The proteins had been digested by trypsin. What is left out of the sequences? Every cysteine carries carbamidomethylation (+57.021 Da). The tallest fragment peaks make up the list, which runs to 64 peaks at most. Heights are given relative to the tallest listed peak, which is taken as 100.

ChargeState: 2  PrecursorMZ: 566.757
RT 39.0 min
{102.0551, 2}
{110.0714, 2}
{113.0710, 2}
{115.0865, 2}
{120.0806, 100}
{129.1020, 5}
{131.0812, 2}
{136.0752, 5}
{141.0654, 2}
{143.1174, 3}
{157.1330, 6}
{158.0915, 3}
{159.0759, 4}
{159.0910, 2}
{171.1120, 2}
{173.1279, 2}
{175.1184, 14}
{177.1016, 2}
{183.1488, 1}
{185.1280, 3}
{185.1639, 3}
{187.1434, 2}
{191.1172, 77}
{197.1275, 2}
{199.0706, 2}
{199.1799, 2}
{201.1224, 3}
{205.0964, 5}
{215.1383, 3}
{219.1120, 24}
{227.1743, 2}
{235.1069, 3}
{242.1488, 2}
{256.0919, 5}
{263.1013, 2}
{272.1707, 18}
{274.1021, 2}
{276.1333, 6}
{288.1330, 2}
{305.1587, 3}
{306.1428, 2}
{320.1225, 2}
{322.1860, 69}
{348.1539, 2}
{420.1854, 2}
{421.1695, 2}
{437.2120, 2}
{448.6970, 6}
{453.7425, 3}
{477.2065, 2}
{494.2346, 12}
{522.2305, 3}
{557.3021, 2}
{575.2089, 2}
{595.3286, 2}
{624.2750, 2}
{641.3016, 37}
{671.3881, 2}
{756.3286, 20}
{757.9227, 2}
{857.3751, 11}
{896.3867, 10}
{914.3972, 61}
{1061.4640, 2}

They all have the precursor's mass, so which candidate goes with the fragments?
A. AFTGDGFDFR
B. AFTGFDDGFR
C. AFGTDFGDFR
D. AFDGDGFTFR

It's C: AFGTDFGDFR.

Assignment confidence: near certain, 99%
Fragment ions: imm F (120.08); a2 (191.12); y2 (322.19); y8 (914.40); y5 (641.30); b2 (219.11); y6 (756.33); y1 (175.12); y4 (494.23); y7 (857.38); y8-H2O (896.39); y8-H2O++ (448.70); b3 (276.13); int(GTD-H2O) (256.09); int(FG) (205.10); int(GT) (159.08); y2-NH3 (305.16); y1-NH3 (158.09); int(DF-CO) (235.11); y9-H2O++ (522.23); y3-NH3 (420.19); int(GT-CO) (131.08); int(GT-H2O) (141.07); int(DF) (263.10); int(FGTD) (421.17); y9 (1061.46); int(FGT) (306.14); int(FG-CO) (177.10); int(FGT-H2O) (288.13); int(DFG) (320.12); y3 (437.21); y5-NH3 (624.28); int(GTD) (274.10); y4-NH3 (477.21)